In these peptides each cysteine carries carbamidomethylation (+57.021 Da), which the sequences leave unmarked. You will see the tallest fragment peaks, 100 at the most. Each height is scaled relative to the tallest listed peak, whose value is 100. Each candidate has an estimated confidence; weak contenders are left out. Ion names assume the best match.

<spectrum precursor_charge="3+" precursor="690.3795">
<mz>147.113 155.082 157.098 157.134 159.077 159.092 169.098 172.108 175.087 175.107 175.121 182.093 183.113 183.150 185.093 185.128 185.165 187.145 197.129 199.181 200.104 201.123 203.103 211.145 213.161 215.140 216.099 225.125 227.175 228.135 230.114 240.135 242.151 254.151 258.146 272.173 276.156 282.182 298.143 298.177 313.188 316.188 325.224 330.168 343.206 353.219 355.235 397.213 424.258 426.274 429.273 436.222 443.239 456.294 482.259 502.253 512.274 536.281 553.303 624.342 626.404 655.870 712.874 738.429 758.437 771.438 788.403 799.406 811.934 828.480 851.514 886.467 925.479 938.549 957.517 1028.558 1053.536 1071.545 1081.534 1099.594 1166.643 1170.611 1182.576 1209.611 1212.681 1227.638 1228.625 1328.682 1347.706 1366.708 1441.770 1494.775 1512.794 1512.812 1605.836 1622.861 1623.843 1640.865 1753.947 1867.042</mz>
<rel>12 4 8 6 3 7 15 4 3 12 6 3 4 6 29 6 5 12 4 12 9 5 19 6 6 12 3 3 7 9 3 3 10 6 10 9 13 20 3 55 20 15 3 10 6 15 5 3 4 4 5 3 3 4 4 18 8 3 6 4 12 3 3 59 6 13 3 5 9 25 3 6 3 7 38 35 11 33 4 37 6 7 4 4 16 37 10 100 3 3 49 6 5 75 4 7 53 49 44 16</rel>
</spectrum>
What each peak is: 1328.682 y12; 298.177 b3-H2O; 1623.843 y15-NH3; 1640.865 y15; 1441.770 y13; 1753.947 y16; 1227.638 y11; 1071.545 y9; 185.093 b2-H2O; 313.188 internal LQA; 203.103 b2; 502.253 y4; 1867.042 y17; 316.188 b3; 276.156 y2; 771.438 y6; 199.181 internal LL-CO; 187.145 internal TL-CO; 215.140 internal TL; 147.113 y1; 175.107 a2; 1053.536 y9-H2O; 258.146 y2-H2O; 242.151 internal LQ; 811.934 y15-H2O 2+; 200.104 internal QA; 157.098 internal GV; 1622.861 y15-H2O; 227.175 internal LL; 1170.611 y10; 183.150 internal LP-CO; 185.128 internal AI; 1166.643 b12-NH3; 211.145 internal LP; 157.134 internal AI-CO; 886.467 y7; 1512.794 y14; 355.235 internal LLQ; 429.273 b4; 426.274 internal LLQA; 197.129 internal TL-H2O; 172.108 internal QA-CO; 536.281 y9 2+; 159.077 internal TG; 712.874 y13-NH3 2+
Leading candidate: TTLLQAITGVNADRLPEEK
Estimated probability: 0.99
Monoisotopic mass: 2068.1164 Da
Precursor error: +0.1 ppm
Backbone bonds with an ion: 14 of 18
Order not fixed by the main ion series: N11-A12, R14-L15, P16-E17

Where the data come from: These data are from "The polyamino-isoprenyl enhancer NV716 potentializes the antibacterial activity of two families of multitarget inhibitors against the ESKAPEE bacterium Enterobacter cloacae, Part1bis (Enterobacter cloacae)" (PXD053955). Species of origin: Enterobacter cloacae. Sample details: strain: ATCC 23355; material: cell lysate; extract: streptavidin enrichment of click-labelled proteins. The peptides result from digestion with trypsin. Data acquired on Q Exactive Plus. The software merged each recognised isotope cluster into one peak at charge 1.